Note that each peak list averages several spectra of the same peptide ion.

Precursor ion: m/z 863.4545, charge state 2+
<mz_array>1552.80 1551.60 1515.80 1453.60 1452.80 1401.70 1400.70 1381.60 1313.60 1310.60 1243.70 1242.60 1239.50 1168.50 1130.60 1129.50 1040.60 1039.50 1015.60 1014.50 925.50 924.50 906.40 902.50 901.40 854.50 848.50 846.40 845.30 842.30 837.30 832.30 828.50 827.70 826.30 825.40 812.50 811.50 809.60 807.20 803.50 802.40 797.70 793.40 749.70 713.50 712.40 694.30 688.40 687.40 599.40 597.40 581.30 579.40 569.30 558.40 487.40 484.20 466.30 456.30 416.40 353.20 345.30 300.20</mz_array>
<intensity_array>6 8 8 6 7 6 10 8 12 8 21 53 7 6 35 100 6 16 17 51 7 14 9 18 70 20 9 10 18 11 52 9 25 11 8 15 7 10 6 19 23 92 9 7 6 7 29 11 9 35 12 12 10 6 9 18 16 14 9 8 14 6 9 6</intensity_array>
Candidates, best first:
#1 LPDSAIDLVDEAAAAVR 0.99
Formula: C74H124N20O27 | Calculated mass: 1724.8945 Da | Bonds covered: 15 of 16 | Source protein: Heat shock protein 104 (hsp104, O94641) | Position in protein: 390-406 | Taxon: Schizosaccharomyces pombe
Annotated peaks:
- y3, 345.30
- y4, 416.40
- a5, 456.30
- b5-H2O, 466.30
- b5, 484.20
- y5, 487.40
- y6, 558.40
- a6, 569.30
- b6-H2O, 579.40
- b6, 597.40
- y7, 687.40
- y7 13C, 688.40
- b7-H2O, 694.30
- b7, 712.40
- b7 13C, 713.50
- y8, 802.40
- y8 13C, 803.50
- b8, 825.40
- b8 13C, 826.30
- precursor-H2O²⁺, 854.50
- y9, 901.40
- y9 13C, 902.50
- b9-H2O, 906.40
- b9, 924.50
- b9 13C, 925.50
- y10, 1014.50
- y10 13C, 1015.60
- b10, 1039.50
- b10 13C, 1040.60
- y11, 1129.50
- y11 13C, 1130.60
- b11, 1168.50
- b12, 1239.50
- y12, 1242.60
- y12 13C, 1243.70
- b13, 1310.60
- y13, 1313.60
- b14, 1381.60
- y14, 1400.70
- y14 13C, 1401.70
- b15, 1452.80
- y15, 1515.80
- b16, 1551.60

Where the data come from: This sample is of Schizosaccharomyces pombe origin. Acquired with CID fragmentation. Fragment tolerance: 0.5 m/z.